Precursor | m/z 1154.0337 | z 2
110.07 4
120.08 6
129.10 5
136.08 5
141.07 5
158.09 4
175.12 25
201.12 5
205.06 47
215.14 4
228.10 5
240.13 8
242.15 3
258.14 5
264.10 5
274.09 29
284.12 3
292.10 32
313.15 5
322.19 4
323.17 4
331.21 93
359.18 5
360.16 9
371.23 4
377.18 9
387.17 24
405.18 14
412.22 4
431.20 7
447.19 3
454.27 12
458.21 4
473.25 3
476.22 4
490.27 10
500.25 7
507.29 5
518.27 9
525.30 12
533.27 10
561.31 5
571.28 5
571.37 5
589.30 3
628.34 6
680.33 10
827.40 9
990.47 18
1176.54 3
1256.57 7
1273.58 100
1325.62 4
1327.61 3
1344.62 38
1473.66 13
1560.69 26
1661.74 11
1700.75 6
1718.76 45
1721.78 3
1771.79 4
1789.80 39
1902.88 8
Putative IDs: {"M[+15.9949]GSLLAGTSEAPGEYFFSDGVR": "99%"}
Modifications: oxidation on M1
Precursor error: +0.1 ppm
Backbone bonds with an ion: 17 of 21
Observed mass: 2306.053 Da
Order not fixed by the main ion series: M1-G2, G13-E14, S18-D19, G20-V21
Peak annotations: y1 = 175.12; y3 = 331.21; y5 = 533.27; y6 = 680.33; y7 = 827.40; y8 = 990.47; y10 = 1176.54; y11 = 1273.58; y12 = 1344.62; y13 = 1473.66; y14 = 1560.69; y15 = 1661.74; y16 = 1718.76; y17 = 1789.80; y18 = 1902.88; b2 = 205.06; b3 = 292.10; b4 = 405.18; b5 = 518.27; b6 = 589.30; y1-NH3 = 158.09; y11-NH3 = 1256.57; y16-H2O = 1700.75; y17-H2O = 1771.79; b2-CH4SO = 141.07; b3-CH4SO = 228.10; b3-H2O = 274.09; b4-H2O = 387.17; b5-CH4SO = 454.27; b5-H2O = 500.25; b6-CH4SO = 525.30; a3 = 264.10; a4 = 377.18; a5 = 490.27; int. SL = 201.12; int. GSL-H2O = 240.13; int. LAG = 242.15; int. GSL = 258.14; int. PGE = 284.12; int. GSLL = 371.23; int. PGEY = 447.19; int. YFF = 458.21; imm(F) = 120.08; imm(Y) = 136.08

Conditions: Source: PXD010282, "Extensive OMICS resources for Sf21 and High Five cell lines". Species listed for the study: Spodoptera frugiperda and Trichoplusia ni. Experimental condition: strain: Sf21; material: cells; extract: tryptic peptides, high pH reversed-phase prefractionated; method: MaxQuant Andromeda peak list, HCD FTMS. Protease: trypsin. Processing: isotope clusters collapsed and converted to charge 1; other peaks left as measured.